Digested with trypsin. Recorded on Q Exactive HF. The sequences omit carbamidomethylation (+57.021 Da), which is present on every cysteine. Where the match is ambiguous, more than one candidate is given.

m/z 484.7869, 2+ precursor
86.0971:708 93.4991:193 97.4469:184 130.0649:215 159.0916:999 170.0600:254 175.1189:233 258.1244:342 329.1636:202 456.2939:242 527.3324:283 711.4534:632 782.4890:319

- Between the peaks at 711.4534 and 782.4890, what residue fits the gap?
  Spacing 71.0356 -> alanine (A), residue mass 71.0371.

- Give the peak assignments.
  175.1189 → y1 +R
456.2939 → y4 +PIA
527.3324 → y5 +A
711.4534 → y7 +AL
782.4890 → y8 +A
258.1244 → b2 +WA
329.1636 → b3 +A
86.0971 → imm. L/I
159.0916 → imm. W

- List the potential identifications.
  WAALAPIAR
Est. probability: 99%

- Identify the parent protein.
  Aldehyde dehydrogenase (F6W70_04235, A0AAD3ZZM3, Microbacterium maritypicum), residues 40 to 48 (shared; other genes: 1).

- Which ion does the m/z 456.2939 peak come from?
  m/z 456.2939 is identified as y4, representing the last 4 residues (PIAR), charge 1+.

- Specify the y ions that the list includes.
  y1, y4, y5, y7 and y8.